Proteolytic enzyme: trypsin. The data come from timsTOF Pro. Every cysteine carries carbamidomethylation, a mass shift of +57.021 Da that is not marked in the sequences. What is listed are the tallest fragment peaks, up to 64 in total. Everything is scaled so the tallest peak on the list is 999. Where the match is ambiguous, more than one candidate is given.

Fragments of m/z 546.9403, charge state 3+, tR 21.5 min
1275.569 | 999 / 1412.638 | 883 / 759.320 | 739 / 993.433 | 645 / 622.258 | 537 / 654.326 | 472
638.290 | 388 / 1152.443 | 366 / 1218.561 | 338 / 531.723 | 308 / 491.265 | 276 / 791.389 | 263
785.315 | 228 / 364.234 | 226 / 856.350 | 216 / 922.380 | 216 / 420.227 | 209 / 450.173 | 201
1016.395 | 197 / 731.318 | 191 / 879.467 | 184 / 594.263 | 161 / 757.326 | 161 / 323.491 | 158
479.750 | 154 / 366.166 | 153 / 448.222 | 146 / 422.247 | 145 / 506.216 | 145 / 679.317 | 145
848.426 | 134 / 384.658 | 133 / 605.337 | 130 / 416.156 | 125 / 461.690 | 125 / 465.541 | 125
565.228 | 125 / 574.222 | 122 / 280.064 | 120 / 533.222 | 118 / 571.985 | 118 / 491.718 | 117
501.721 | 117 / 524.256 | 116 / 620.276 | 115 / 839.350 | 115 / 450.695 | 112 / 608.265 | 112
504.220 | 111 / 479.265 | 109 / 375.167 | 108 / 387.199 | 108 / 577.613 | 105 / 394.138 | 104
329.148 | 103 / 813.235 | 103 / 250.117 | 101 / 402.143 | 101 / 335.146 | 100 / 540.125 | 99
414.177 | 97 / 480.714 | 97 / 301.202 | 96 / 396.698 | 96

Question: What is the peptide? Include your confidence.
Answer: IIHGPQSDHYACIK
How sure: near certain, 99%

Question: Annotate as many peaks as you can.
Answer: 364.234 [b3] | 416.156 [internal-DHY] | 420.227 [y3] | 491.265 [y4] | 638.290 [y11++] | 654.326 [y5] | 791.389 [y6] | 848.426 [b8] | 993.433 [y8] | 1218.561 [y10] | 1275.569 [y11] | 1412.638 [y12]

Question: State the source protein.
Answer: Metalloproteinase inhibitor 2 (LOC109084694, A0A8C1KQ15, Cyprinus carpio), residues 182 to 195.